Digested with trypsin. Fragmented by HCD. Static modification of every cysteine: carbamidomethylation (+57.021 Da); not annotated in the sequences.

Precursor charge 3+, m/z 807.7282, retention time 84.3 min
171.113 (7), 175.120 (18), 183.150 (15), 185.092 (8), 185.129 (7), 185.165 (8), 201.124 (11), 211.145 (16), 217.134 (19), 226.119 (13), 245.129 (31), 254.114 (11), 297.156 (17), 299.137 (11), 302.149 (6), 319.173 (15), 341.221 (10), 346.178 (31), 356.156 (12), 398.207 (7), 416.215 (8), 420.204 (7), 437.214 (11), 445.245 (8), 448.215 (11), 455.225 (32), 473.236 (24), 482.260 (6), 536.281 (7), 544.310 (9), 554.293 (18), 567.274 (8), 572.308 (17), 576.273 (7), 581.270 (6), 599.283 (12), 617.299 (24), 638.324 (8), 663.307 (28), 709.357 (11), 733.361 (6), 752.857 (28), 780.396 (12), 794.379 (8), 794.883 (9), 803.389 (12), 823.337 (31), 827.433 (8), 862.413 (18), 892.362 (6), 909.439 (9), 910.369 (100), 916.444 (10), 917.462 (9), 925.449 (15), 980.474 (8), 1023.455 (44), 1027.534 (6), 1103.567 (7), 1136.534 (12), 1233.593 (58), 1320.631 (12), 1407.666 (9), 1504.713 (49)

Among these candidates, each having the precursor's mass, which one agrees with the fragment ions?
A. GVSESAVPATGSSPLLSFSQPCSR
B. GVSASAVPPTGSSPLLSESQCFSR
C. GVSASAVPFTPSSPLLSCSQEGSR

GVSASAVPFTPSSPLLSCSQEGSR (C).

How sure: 99%
Assignments: 910.37 = y(8), 1233.59 = y(11), 1504.71 = y(14), 1023.46 = y(9), 455.23 = b(6)-H2O, 346.18 = int PFT, 245.13 = y(2)-NH3, 823.34 = y(7), 663.31 = y(6), 752.86 = y(14)++, 617.30 = y(11)++, 473.24 = b(6), 175.12 = y(1), 554.29 = b(7)-H2O, 297.16 = b(4)-H2O, 572.31 = b(7), 211.15 = int PL, 183.15 = int PL-CO, 319.17 = y(3), 925.45 = y(17)++, 226.12 = b(3)-H2O, 803.39 = y(15)++, 1320.63 = y(12), 1136.53 = y(10), 448.22 = y(4), 201.12 = int LS, 916.44 = y(17)-H2O++, 544.31 = a(7), 794.88 = y(15)-H2O++ M+1, 917.46 = b(10), 1407.67 = y(13), 794.38 = y(15)-H2O++, 185.09 = int PS, 445.25 = a(6), 171.11 = int AV, 576.27 = y(5), 482.26 = int PSSPL, 302.15 = y(3)-NH3, 892.36 = y(8)-H2O